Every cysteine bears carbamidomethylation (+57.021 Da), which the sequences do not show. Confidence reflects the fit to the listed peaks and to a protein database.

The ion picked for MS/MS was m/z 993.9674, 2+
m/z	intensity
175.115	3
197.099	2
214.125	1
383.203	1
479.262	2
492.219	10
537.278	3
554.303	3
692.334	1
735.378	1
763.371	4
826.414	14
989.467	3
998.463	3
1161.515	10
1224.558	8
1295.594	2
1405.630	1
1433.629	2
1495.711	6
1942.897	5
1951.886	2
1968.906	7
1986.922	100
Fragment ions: 1986.922 parent, 826.414 y8, 1161.515 b11, 492.219 b4, 1224.558 y12, 1495.711 y15, 763.371 b7, 537.278 y5-NH3, 998.463 y10, 554.303 y5, 989.467 b9, 1295.594 y13, 1433.629 b14, 383.203 y3-NH3, 1405.630 a14, 692.334 b6, 735.378 a7
Plausible peptides:
  GRYDSLAPEGDGNTPGPQR, 0.90
Elemental formula: C82H127N27O31
Calculated mass: 1985.9191 Da
Matched intensity: 89%
Bonds covered: 6 of 18
Precursor neutral mass: 1985.920 Da

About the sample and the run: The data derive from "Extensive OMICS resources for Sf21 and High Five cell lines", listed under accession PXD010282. The study's record names Spodoptera frugiperda and Trichoplusia ni. The proteins underwent trypsin digestion. Fragments with a clear isotope pattern were recalculated as singly charged ions.